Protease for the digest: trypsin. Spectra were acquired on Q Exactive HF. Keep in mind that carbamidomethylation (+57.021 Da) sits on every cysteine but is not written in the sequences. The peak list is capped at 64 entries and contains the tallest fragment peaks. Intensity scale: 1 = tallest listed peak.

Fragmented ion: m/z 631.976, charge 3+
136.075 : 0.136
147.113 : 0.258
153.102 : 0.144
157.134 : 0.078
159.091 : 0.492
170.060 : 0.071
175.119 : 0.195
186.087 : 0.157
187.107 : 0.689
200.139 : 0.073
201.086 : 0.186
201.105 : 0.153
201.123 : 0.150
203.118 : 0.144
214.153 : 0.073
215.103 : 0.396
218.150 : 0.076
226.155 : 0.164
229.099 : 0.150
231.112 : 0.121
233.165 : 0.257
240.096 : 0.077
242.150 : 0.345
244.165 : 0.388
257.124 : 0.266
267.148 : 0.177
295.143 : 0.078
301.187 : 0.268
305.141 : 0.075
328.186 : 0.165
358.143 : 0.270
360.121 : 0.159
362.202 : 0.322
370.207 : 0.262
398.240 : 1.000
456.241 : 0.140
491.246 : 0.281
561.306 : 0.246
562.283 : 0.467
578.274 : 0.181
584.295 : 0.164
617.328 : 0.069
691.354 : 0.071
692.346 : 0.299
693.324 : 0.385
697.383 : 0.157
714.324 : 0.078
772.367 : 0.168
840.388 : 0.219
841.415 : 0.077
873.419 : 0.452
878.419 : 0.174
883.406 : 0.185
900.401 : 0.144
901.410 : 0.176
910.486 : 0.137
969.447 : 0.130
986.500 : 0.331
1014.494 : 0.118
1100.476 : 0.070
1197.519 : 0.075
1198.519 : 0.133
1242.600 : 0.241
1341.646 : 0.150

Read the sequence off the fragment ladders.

Neutral mass 1892.906 Da (precursor m/z 631.976, 3+).

Series: y; read from: C-terminus; start: water plus a proton (19.018):
y1 147.113: +128.095 = K
y3 362.202: +215.089 = possibly N + T, or Q + S
y4 491.246: +129.044 = E
y5 562.283: +71.037 = A
y6 693.324: +131.041 = M
y7 840.388: +147.064 = F
y8 969.447: +129.059 = E
y9 1100.476: +131.029 = M
y10 1197.519: +97.043 = P
From the last y ion to the whole peptide (MH+): 696.39 = a stretch of undetermined residues

b ladder from the N-terminus, baseline proton = 1.007:
b2 215.103: +214.096 = possibly D + V
b3 328.186: +113.083 = L/I
b4 456.241: +128.055 = Q
b5 584.295: +128.054 = Q
b6 697.383: +113.088 = L/I

Partial sequence: (214.096 Da)LQQLPMEFMAE(215.089 Da)K. Each L may be isoleucine.

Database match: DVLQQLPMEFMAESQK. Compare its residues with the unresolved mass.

DV accounts for the 214.096 gap (calc. 214.095).
SQ accounts for the 215.089 gap (calc. 215.091).
Total: 1892.901 Da calculated, 1892.906 Da from the precursor.

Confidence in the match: 99%
Fragment ions:
187.107 a2
562.283 y5
215.103 b2
693.324 y6
362.202 y3
491.246 y4
358.143 int(PME)
370.207 int(LQQ)
147.113 y1
840.388 y7
328.186 b3
584.295 b5
697.383 b6
456.241 b4
969.447 y8
1197.519 y10
1100.476 y9